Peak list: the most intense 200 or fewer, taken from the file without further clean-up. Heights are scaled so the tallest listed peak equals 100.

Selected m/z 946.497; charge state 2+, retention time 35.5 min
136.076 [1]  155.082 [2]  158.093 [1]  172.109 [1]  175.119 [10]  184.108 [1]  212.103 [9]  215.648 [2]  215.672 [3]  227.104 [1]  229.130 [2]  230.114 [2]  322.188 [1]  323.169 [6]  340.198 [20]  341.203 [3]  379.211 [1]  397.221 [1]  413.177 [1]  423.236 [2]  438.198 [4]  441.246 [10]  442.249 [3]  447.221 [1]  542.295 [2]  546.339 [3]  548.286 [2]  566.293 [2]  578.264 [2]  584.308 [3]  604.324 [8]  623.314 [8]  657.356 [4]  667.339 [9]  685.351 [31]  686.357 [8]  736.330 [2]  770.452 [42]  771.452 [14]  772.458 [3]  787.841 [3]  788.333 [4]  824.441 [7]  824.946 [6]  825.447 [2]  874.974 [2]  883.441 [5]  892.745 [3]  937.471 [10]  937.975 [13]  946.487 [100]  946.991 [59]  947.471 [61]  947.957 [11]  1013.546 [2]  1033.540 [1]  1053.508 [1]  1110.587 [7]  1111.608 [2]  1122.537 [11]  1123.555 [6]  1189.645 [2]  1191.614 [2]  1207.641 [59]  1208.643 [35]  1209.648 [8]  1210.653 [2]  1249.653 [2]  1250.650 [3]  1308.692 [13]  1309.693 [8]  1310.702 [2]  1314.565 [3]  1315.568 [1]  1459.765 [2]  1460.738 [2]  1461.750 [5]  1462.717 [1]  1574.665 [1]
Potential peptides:
  [Acetyl]-TTPNKTPPGADPKQLER (confidence 99%)
PTMs: acetylation on the N-terminus
Chemical formula: C81H134N24O28
Calculated mass: 1890.9799 Da
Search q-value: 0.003
Organism: Mus musculus
Measured neutral mass: 1890.979 Da
Order not fixed by the main ion series: P3-K5, G9-D11, P12-E16
Assigned peaks: 155.082 (internal PG); 158.093 (y1-NH3); 175.119 (y1); 184.108 (internal PN-CO); 212.103 (internal PN); 227.104 (b2-H2O); 323.169 (internal PPGA); 340.198 (internal PNK); 341.203 (internal PNK M+1); 438.198 (b4-H2O); 441.246 (internal TPNK); 442.249 (internal TPNK M+1); 566.293 (b5-H2O); 584.308 (b5); 604.324 (y11++); 657.356 (a6); 667.339 (b6-H2O); 685.351 (b6); 686.357 (b6 M+1); 770.452 (y6); 771.452 (y6 M+1); 772.458 (y6 M+2); 824.441 (y15++); 824.946 (y15++ M+1); 825.447 (y15++ M+2); 874.974 (y16++); 937.975 (precursor-NH3++); 1013.546 (y9); 1110.587 (y10); 1122.537 (b11); 1189.645 (y11-H2O); 1207.641 (y11); 1208.643 (y11 M+1); 1209.648 (y11 M+2); 1210.653 (y11 M+3); 1308.692 (y12); 1309.693 (y12 M+1); 1310.702 (y12 M+2)

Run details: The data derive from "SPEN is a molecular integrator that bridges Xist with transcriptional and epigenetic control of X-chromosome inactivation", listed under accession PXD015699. The sample analysed here came from Mus musculus. Sample conditions: material: nuclear extract; extract: GFP-trap immunoprecipitate. Proteins were proteolysed with trypsin. The measurements used Q Exactive HF-X as the mass spectrometer and HCD for fragmentation.